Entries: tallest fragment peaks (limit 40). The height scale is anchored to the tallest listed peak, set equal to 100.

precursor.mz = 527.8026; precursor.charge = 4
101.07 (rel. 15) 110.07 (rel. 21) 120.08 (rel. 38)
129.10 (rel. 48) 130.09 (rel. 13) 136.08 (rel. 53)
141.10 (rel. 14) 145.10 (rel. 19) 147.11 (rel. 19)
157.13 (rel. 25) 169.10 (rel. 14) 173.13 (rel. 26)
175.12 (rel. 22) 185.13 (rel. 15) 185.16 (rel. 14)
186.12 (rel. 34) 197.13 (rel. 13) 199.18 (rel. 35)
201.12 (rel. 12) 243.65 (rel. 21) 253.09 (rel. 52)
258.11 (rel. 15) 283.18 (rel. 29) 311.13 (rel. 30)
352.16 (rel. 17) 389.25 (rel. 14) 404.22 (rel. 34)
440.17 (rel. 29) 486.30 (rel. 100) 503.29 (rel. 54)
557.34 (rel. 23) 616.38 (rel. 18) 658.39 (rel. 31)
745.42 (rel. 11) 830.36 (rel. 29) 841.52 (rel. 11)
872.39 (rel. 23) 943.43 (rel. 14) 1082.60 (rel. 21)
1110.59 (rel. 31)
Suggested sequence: DHVTKPVIGYIAGVTAPK(+57.02)GK [tentative, 40%] / another sequence or form [tentative, 60%]
Measured neutral mass: 2107.181 Da
Marked peaks:
* 486.30 = y4
* 136.08 = imm. Y
* 253.09 = b2
* 129.10 = y1-H2O
* 186.12 = y2-H2O
* 1110.59 = b10
* 658.39 = y6
* 557.34 = y5
* 110.07 = imm. H
* 243.65 = y4²⁺
* 1082.60 = a10
* 147.11 = y1
* 352.16 = b3
* 389.25 = y3
* 130.09 = y1-NH3

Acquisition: Digestion: trypsin. Spectra were acquired on Q Exactive. Processing: isotope clusters collapsed and converted to charge 1; other peaks left as measured.